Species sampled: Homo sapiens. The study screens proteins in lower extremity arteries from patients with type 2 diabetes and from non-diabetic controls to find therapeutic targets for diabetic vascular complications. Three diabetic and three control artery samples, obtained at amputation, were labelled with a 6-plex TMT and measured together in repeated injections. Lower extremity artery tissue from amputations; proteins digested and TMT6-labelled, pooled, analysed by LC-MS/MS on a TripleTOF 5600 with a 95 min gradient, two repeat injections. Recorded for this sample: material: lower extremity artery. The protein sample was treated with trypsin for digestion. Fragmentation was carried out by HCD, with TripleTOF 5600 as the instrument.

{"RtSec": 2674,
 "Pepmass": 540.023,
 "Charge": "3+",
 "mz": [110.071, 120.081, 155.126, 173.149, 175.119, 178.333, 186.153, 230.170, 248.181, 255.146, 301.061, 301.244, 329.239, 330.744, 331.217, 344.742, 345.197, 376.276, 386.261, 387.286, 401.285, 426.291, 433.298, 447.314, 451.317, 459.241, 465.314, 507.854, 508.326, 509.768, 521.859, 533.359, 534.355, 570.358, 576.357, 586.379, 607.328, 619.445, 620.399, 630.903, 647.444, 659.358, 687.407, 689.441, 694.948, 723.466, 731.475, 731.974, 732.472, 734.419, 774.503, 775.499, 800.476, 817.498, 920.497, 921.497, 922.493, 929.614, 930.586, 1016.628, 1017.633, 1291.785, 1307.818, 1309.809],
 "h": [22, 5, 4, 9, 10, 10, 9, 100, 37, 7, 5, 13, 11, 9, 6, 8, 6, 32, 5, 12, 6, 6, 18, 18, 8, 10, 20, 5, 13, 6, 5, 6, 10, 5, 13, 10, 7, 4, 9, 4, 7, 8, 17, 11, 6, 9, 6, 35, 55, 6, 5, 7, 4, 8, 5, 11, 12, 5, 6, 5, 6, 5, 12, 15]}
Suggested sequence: (tmt)-TK(tmt)IQLEAK(tmt) 99%
Molecular formula: C65[13C]12H135N14[15N]3O19
Explained intensity: 33%
Order taken from the database: none
Marked peaks:
m/z 230.170: cleaved tag
m/z 376.276: y1
m/z 465.314: b4^2
m/z 447.314: y2
m/z 576.357: y3
m/z 689.441: y4
m/z 586.379: b6^2
m/z 344.742: b2^2
m/z 817.498: y5
m/z 401.285: b3^2
m/z 930.586: y6
m/z 331.217: b1
m/z 521.859: b5^2
m/z 929.614: b4
m/z 800.476: y5-NH3